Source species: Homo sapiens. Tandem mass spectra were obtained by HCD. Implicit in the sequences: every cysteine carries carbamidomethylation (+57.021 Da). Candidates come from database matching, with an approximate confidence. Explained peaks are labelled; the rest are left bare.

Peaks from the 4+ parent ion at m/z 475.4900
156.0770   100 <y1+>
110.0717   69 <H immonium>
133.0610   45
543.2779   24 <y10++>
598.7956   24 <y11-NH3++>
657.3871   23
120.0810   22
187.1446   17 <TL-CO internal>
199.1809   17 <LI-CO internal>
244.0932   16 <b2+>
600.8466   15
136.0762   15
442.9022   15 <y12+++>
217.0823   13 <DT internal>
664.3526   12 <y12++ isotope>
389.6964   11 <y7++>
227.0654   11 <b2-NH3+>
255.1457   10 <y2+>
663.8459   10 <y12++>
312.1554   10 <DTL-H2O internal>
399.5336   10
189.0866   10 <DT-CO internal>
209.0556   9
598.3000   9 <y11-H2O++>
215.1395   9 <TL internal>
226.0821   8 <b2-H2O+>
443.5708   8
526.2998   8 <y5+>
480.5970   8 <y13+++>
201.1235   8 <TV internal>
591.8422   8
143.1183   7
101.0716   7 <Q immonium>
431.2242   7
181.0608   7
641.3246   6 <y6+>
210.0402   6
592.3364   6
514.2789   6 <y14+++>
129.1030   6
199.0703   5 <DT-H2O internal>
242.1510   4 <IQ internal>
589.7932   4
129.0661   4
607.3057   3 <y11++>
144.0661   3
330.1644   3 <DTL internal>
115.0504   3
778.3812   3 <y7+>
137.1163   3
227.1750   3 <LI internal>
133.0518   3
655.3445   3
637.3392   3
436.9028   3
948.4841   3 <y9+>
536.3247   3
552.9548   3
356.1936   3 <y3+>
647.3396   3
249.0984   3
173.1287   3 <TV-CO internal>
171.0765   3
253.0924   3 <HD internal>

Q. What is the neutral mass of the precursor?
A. 1897.931 Da, found by subtracting 1.00728 from the m/z and multiplying the difference by 4.

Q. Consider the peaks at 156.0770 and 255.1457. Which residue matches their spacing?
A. Taking the difference yields 99.0687, in agreement with valine (V), residue mass 99.0684.

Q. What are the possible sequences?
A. DQDTLIQHGIHDGLTVH [almost certain, 99%]

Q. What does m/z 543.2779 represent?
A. The peak at m/z 543.2779 is y10++: the last 10 residues (HGIHDGLTVH), charge 2+.

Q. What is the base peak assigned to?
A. Assignment for m/z 156.0770: y1+, i.e. the last residue (H), charge 1+.